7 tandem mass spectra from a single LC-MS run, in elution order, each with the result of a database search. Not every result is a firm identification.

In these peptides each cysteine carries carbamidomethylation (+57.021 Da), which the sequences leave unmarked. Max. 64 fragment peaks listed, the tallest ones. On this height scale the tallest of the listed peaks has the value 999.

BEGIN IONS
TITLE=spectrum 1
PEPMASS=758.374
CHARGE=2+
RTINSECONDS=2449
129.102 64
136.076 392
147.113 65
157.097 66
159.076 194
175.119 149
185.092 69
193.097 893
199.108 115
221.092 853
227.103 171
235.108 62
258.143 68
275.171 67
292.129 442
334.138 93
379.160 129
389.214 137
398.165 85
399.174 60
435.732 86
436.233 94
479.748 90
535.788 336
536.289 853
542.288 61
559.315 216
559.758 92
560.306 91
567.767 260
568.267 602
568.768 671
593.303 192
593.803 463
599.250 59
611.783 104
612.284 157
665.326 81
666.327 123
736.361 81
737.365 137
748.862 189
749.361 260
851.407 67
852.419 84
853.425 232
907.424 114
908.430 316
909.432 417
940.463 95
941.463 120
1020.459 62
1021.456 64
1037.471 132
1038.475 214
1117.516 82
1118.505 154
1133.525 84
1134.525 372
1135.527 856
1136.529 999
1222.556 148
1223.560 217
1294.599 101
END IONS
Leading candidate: GGVDDLSPVDNNRR with an M+2 precursor [favoured]
Explained peaks:
536.289 y9++ isotope
593.803 y10++ isotope
535.788 y9++
749.361 parent-NH3++ isotope
853.425 y7-NH3
559.315 y4
593.303 y10++
748.862 parent-NH3++
175.119 y1
941.463 y8-NH3 isotope
940.463 y8-NH3
436.233 y7++ isotope
435.732 y7++
542.288 y4-NH3

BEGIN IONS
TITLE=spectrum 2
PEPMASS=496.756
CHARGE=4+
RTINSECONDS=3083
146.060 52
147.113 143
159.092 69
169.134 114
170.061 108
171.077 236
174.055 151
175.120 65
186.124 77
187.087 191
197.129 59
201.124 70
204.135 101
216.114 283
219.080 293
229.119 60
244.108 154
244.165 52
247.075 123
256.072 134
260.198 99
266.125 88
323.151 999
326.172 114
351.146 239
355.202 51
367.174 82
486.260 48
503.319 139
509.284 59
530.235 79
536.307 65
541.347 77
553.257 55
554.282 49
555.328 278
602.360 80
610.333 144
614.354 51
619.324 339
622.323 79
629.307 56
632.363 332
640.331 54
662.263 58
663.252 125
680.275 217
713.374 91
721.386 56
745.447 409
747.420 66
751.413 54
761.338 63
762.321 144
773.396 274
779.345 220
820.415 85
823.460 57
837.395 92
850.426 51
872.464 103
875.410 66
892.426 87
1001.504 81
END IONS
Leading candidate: GWEGKPVEVEVYTHQPK with an M+1 precursor [secure]
Explained peaks:
216.114 a2
773.396 y6
244.108 b2
610.333 y5
147.113 y1
872.464 y7
713.374 y12++
1001.504 y8
159.092 imm(W)
509.284 y4
244.165 y2
355.202 y3-NH3

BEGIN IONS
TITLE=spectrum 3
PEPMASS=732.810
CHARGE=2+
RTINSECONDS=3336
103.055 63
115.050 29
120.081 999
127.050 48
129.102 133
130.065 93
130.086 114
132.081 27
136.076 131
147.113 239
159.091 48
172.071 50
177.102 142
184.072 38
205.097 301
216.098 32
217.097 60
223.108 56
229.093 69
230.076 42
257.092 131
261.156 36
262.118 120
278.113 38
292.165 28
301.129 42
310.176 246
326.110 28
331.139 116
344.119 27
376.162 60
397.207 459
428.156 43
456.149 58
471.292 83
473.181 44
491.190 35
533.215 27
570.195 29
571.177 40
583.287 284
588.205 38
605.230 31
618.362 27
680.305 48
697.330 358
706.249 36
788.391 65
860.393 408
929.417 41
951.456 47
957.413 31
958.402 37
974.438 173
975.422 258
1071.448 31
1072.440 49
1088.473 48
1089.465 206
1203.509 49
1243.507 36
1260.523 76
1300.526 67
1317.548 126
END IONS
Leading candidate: FGGNN[Deamidated]NYNWSYK [uncertain]; alternatively FGGNNN[Deamidated]YNWSYK [uncertain]
Explained peaks under the best match:
120.081 imm(F)
397.207 y3
860.393 y6
697.330 y5
205.097 b2
583.287 y4
310.176 y2
147.113 y1
1089.465 y8
974.438 y7
177.102 a2
129.102 y1-H2O
136.076 imm(Y)
1317.548 y11
262.118 b3
130.086 y1-NH3
1260.523 y10
229.093 GGN internal
376.162 b4
172.071 GN internal
1203.509 y9
1072.440 y8-NH3
159.091 imm(W)
680.305 y5-NH3
473.181 b5-H2O
301.129 NW internal
230.076 NN[Deamidated] internal
588.205 b6-NH3
278.113 NY internal
1243.507 y10-NH3
491.190 b5
957.413 y7-NH3
1071.448 y8-H2O
605.230 b6
115.050 GG internal
292.165 y2-H2O
344.119 NN[Deamidated]N internal

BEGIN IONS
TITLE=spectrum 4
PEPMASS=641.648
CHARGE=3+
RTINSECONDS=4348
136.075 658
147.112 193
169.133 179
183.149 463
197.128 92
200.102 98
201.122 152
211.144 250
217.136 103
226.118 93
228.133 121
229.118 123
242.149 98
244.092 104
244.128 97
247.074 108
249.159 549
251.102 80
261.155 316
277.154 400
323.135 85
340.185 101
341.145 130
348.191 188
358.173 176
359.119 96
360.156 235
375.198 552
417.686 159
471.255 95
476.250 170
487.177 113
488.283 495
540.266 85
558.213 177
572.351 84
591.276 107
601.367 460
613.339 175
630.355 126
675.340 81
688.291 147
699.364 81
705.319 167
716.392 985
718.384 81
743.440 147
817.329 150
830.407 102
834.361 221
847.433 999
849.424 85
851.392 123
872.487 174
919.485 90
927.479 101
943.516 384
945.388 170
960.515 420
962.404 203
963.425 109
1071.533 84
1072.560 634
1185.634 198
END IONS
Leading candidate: LYAQDNEQLMDLLNNK with an M+1 precursor [secure]
Explained peaks:
847.433 y7
716.392 y6
136.075 imm(Y)
375.198 y3
249.159 a2
488.283 y4
601.367 y5
960.515 y8
277.154 b2
261.155 y2
360.156 LMD internal
834.361 b7
147.112 y1
348.191 b3
358.173 y3-NH3
476.250 b4
945.388 b8-NH3
705.319 b6
201.122 DL-CO internal
817.329 b7-NH3
688.291 b6-NH3
229.118 DL internal
228.133 LN internal
487.177 QDNE internal
247.074 MD internal
591.276 b5
244.092 QD internal
830.407 y7-NH3
200.102 AQ internal
242.149 QL internal
244.128 y2-NH3
359.119 DNE internal
471.255 y4-NH3
699.364 y6-NH3

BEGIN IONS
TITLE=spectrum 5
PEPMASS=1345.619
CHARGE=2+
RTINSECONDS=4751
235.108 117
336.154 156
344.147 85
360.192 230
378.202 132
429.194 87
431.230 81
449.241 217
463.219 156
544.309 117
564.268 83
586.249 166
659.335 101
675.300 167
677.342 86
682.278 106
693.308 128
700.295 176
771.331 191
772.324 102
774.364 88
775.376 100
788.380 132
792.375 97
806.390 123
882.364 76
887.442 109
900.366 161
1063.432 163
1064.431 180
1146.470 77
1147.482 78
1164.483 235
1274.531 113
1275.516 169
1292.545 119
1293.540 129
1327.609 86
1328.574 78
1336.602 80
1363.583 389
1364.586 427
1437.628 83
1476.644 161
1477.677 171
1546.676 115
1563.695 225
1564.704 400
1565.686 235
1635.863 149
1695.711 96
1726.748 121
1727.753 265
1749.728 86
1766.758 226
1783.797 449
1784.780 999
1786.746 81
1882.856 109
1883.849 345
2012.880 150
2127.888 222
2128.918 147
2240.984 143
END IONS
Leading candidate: LTYALDEVGYSIAQTYEANHTEEA with an M+2 precursor [secure]
Explained peaks:
1783.797 y16
1364.586 y12 isotope
1564.704 y14 isotope
1363.583 y12
1883.849 y17 isotope
1727.753 y15 isotope
1164.483 y10
360.192 b3-H2O
1766.758 y16-NH3
1563.695 y14
449.241 b4
771.331 y7
1064.431 y9 isotope
700.295 y6
1275.516 y11-NH3
586.249 y5
1063.432 y9
1476.644 y13
900.366 y8
336.154 TYA internal
463.219 YALD internal
378.202 b3
788.380 b7-H2O
1293.540 y11 isotope
806.390 b7
1726.748 y15
1292.545 y11
235.108 YA internal
544.309 b5-H2O
1546.676 y14-NH3
1274.531 y11-H2O
887.442 b8-H2O
1882.856 y17
682.278 y12++
659.335 b6-H2O
677.342 b6
344.147 DEV internal
431.230 b4-H2O
1147.482 y10-H2O isotope
1146.470 y10-H2O
882.364 y8-H2O

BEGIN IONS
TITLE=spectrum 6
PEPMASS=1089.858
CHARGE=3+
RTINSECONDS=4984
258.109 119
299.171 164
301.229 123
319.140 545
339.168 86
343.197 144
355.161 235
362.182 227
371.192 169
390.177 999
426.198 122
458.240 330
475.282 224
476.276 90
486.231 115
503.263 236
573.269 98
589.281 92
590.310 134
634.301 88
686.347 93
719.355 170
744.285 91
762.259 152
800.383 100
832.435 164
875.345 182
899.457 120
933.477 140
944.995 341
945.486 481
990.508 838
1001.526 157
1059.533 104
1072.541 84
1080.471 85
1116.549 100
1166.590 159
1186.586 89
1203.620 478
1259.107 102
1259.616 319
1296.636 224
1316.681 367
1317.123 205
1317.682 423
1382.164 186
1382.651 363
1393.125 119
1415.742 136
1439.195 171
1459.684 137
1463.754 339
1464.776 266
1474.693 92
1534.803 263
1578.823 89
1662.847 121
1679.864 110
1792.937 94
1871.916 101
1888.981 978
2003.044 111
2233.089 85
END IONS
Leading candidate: GFNAIMDGEVDDLPEQ[Deamidated]AFLNVGTIEDAKEK with an M+1 precursor [uncertain]; alternatively GFNAIMDGEVDDLPEQAFLNVGTIEDAKEK with an M+2 precursor [outside chance]
Explained peaks under the best match:
390.177 b4
990.508 y9
319.140 b3
945.486 y17++
1203.620 y11
1317.682 y12 isotope
1316.681 y12
1382.651 y25++
1463.754 y13
458.240 y8-H2O++
1259.616 y23++
1534.803 y14
503.263 b5
362.182 a4
475.282 y4
1317.123 y24++
1439.195 y26++
719.355 y6
299.171 NAI internal
832.435 y7
1166.590 y21++
933.477 y8
590.310 y5
486.231 b5-NH3
2003.044 y18
1059.533 y19++
1871.916 y17-H2O
1474.693 y27++
1186.586 y11-NH3
634.301 b6
2233.089 y20
1072.541 y10-NH3

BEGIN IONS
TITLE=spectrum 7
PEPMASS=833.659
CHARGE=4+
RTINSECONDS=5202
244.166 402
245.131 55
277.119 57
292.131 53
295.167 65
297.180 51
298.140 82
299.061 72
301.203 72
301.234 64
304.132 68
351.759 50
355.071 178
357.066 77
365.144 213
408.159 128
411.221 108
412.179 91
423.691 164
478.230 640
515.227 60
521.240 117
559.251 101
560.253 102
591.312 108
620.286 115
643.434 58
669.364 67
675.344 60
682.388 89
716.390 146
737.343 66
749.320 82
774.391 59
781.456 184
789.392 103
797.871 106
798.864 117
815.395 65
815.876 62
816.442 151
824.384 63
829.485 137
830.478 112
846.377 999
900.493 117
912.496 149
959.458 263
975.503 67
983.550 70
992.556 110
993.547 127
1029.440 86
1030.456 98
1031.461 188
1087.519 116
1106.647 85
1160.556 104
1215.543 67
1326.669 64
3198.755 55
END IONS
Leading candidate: LPNPFLVMATQNPIEQEGTYQLPEAQMDR with an M+1 precursor [probable]
Explained peaks:
846.377 y7
959.458 y8
781.456 b7
423.691 y7++
912.496 b8
1087.519 y9
620.286 y5
411.221 LPEA internal
682.388 b6
298.140 PEA internal
749.320 y6
983.550 b9
304.132 MAT internal
1326.669 b12
824.384 y14-H2O++

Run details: Organism: Segatella baroniae B14. Sample details: strain: B14; material: cells; medium: M2-B. Proteolysis was carried out with trypsin. Instrument: Q Exactive HF (fragmentation by HCD).